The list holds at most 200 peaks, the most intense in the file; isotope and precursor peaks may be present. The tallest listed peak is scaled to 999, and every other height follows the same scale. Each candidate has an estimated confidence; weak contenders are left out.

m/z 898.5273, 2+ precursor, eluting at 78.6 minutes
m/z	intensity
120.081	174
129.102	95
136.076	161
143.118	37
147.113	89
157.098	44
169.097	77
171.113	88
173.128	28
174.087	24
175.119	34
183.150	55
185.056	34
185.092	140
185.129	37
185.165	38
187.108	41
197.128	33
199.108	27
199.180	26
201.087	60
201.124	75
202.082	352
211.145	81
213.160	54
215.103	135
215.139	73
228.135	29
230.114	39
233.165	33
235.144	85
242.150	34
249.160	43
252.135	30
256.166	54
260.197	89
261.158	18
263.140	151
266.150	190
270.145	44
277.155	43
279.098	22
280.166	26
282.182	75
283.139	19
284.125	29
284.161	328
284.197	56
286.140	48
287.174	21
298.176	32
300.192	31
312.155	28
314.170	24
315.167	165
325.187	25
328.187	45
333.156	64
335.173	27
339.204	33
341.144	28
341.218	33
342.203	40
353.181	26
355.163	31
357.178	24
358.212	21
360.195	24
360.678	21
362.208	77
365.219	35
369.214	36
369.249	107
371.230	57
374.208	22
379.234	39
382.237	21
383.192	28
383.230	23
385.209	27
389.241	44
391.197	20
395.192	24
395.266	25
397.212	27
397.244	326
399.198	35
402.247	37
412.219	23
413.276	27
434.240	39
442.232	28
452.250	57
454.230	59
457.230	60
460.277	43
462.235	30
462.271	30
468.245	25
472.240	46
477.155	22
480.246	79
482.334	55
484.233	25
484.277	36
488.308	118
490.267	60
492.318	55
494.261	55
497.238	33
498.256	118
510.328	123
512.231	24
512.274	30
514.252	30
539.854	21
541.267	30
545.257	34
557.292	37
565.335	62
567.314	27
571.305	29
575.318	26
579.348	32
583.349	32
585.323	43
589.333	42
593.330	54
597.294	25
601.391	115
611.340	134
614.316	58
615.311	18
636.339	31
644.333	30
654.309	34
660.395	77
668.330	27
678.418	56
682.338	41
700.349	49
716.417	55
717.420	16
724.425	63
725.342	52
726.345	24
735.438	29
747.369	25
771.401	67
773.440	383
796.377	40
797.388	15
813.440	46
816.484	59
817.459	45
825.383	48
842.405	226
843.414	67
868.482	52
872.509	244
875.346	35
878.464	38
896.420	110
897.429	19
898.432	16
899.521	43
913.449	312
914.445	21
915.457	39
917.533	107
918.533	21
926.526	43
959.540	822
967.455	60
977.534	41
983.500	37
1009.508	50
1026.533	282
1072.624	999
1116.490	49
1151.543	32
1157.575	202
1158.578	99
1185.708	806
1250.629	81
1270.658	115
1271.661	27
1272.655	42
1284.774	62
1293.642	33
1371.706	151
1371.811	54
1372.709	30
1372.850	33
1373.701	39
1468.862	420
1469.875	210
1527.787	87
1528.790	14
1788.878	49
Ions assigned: y1-H2O (129.102), y1 (147.113), internal-VG (157.098), internal-LS-CO (173.128), internal-IP-CO (183.150), internal-PS (185.092), internal-VI-CO (185.165), a2 (187.108), internal-LS (201.124), internal-IP (211.145), internal-VI (213.160), b2 (215.103), y2 (260.197), internal-PSV-H2O (266.150), internal-IPS-H2O (280.166), internal-PSV (284.161), internal-GDI (286.140), internal-IPS (298.176), a3 (300.192), b3 (328.187), internal-IVE (342.203), y3-H2O (371.230), internal-VGDI (385.209), y3 (389.241), internal-IPSV (397.244), internal-SVIL (413.276), internal-DIVE (457.230), a5 (484.277), y4 (488.308), b5-H2O (494.261), internal-PSVIL (510.328), b5 (512.274), a6 (583.349), b6-H2O (593.330), y5 (601.391), b6 (611.340), y6 (716.417), y6+i (717.420), b7 (724.425), y7 (773.440), y8 (872.509), y9 (959.540), y10 (1072.624), y11 (1185.708), y12 (1284.774), y13 (1371.811), y14 (1468.862), y14+i (1469.875)
Best match: VDIPSVILSVGDIVEIK [99%]
Molecular formula: C82H142N18O26; Matched intensity: 47%; Bond coverage: 15 of 16; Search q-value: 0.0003; Neutral mass: 1795.040 Da

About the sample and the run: Digestion of the proteins employed trypsin. Recorded on Orbitrap Exploris 480.